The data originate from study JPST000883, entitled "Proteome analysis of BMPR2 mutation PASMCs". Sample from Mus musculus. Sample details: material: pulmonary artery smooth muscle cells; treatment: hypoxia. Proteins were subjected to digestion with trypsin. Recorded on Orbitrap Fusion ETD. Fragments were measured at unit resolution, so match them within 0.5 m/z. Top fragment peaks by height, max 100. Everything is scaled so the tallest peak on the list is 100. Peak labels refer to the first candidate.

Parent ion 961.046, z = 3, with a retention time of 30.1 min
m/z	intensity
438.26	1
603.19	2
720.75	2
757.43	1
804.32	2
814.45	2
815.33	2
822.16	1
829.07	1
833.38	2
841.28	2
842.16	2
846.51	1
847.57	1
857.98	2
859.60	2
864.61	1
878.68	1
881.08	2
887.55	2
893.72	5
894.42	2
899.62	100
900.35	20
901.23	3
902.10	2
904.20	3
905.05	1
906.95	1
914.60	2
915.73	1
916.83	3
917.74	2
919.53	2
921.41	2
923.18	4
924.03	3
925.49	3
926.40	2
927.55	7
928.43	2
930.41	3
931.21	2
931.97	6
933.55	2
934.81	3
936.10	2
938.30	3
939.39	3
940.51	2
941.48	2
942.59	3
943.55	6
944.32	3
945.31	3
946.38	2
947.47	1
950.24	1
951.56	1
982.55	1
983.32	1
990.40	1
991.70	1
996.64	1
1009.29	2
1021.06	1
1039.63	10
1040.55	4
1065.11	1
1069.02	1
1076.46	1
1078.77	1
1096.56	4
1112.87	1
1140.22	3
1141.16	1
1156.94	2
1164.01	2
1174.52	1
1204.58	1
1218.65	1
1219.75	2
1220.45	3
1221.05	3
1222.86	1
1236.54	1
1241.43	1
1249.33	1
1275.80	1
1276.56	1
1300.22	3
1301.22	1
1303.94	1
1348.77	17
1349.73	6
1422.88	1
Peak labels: 945.31 y8, 1039.63 y17^2, 1096.56 y18^2 +N, 1140.22 y19^2 +S, 1300.22 y21^2 +C[+57.0215]C[+57.0215], 1348.77 y22^2 +P, 899.62 y22^3, 804.32 b7, 927.55 y8-H2O, 946.38 y8+i
Ranked matches:
1. ANPC[+57.0215]C[+57.0215]SNPC[+57.0215]QNRGEC[+57.0215]MSTGFDQYK, 0.99
Modifications: carbamidomethylation on C4, carbamidomethylation on C5, carbamidomethylation on C9 and carbamidomethylation on C15
Chemical formula: C113H173N37O42S5
Calculated mass: 2880.1142 Da
Bond coverage: 6 of 23
Source protein: Prostaglandin G/H synthase 2 (Ptgs2, Q05769)
Taxon: Mus musculus
Cleavage: one end was not made by the enzyme
Order not fixed by the main ion series: A1-N2, P8-M16, S17-K24